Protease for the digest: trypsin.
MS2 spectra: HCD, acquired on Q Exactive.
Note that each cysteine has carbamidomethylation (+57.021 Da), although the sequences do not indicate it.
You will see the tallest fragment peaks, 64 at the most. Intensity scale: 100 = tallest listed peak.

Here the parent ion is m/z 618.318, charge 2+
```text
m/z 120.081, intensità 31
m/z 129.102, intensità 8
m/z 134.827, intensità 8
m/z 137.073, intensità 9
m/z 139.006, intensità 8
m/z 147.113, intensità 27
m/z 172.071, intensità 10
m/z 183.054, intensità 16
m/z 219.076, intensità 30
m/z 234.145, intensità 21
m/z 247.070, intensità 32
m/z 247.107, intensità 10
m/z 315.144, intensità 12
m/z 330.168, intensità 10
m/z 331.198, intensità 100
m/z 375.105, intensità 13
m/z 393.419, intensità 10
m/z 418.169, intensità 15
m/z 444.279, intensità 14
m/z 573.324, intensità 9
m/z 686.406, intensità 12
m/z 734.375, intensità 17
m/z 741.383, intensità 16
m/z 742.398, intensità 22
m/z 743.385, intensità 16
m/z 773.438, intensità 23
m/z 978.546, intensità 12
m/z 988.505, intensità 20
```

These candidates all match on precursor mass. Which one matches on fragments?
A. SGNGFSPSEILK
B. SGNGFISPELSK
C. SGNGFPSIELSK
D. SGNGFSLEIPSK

D.

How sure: very high, 99%
Fragment ions: 147.113: y1+ | 234.145: y2+ | 331.198: y3+ | 444.279: y4+ | 573.324: y5+ | 686.406: y6+ | 773.438: y7+ | 129.102: y1-H2O+ | 172.071: internal-GN | 330.168: internal-SLE | 120.081: F immonium